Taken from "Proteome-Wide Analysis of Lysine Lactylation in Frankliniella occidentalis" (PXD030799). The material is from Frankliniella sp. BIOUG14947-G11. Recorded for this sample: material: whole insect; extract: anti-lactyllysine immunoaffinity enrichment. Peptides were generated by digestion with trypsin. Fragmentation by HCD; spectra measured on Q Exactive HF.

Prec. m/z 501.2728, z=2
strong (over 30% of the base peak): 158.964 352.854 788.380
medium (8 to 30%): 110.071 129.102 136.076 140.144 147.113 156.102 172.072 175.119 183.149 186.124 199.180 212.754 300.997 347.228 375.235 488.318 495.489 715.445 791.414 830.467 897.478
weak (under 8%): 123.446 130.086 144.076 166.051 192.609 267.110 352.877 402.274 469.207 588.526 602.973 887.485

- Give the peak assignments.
  175.12 -> y1 | 375.24 -> y2 | 488.32 -> y3 | 715.45 -> y5 | 830.47 -> y6 | 887.49 -> y7 | 172.07 -> b2 | 144.08 -> a2

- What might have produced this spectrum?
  {"NGDNLIK(+72.02)R": "high"}